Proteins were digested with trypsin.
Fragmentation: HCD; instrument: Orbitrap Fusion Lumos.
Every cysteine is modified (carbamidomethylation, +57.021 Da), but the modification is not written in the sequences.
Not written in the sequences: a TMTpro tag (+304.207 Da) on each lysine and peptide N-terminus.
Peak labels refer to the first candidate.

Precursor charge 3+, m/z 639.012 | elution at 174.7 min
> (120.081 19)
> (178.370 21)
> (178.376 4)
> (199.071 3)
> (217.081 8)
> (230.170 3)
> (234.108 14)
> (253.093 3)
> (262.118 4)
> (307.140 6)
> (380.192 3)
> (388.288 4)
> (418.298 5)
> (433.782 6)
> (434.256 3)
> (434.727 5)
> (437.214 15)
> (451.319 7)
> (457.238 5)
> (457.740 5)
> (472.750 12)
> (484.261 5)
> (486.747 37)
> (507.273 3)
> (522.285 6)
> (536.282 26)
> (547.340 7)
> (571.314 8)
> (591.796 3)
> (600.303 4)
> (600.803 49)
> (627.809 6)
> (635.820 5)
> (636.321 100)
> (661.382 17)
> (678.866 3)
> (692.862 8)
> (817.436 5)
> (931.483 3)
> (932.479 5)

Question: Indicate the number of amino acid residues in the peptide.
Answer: Residue count: 15.

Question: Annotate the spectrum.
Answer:
217.081	y2-17
234.108	y2
380.192	b4^2
434.256	b1
437.214	b5^2
486.747	b6^2
536.282	b7^2
571.314	b2
591.796	b8-18^2
600.803	b8^2
627.809	b9-17^2
636.321	b9^2
692.862	b10^2

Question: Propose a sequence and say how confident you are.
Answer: EHMGNVVEALIALTN
ID confidence: 0.99

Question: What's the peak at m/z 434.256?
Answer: You are looking at b1 at m/z 434.256, which corresponds to the first residue (E), charge 1+.

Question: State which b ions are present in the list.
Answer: b1, b2, b4, b5, b6, b7, b8, b9 and b10.

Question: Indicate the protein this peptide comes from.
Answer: Huntingtin-interacting protein K (Hypk, Q9CR41), residues 107 to 121.